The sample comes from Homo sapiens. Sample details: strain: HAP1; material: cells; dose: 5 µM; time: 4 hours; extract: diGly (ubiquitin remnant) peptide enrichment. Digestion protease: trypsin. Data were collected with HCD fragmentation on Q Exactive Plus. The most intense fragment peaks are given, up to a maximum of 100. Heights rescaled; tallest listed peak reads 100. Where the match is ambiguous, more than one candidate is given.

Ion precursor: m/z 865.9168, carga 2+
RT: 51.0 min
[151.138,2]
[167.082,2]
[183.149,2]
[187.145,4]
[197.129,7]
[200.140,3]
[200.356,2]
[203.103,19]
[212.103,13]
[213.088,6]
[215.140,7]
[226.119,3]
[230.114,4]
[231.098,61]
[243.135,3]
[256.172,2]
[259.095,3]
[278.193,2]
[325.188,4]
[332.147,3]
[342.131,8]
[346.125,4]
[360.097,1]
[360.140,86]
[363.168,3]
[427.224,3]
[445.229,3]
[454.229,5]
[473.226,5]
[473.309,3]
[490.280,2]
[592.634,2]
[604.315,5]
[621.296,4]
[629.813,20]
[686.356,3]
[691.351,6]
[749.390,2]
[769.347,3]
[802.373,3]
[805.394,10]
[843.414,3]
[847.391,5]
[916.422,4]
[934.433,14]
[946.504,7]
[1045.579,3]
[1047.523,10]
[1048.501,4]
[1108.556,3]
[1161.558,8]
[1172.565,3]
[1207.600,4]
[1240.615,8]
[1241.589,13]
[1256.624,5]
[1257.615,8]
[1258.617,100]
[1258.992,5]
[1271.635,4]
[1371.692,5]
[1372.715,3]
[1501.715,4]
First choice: TEEIPNLENSNFSTK[+8.0142]
Estimated confidence: confident, 99%
Molecular formula: C67[13C]6H115N17[15N]2O29
Calculated mass: 1729.8250 Da
Intensity explained: 77%
Bond coverage: 11 of 14
Organism: Homo sapiens
Measured neutral mass: 1729.819 Da
Order not fixed by the main ion series: T1-E2, F12-S13, T14-K15
Fragment annotation:
ion	m/z
y11	1258.617
b3	360.140
b2	231.098
y11^2	629.813
a2	203.103
y8	934.433
int(PN)	212.103
y9	1047.523
y7	805.394
y11-H2O	1240.615
y10	1161.558
b3-H2O	342.131
int(EI-CO)	215.140
y6	691.351
b2-H2O	213.088
int(EIPN)	454.229
y12	1371.692
y5	604.315
b4	473.226
int(IPN)	325.188
y11-NH3^2	621.296
y8-H2O	916.422
a4	445.229
a3	332.147
int(EE)	259.095
int(EI)	243.135
y12^2	686.356
y2	256.172
y4	490.280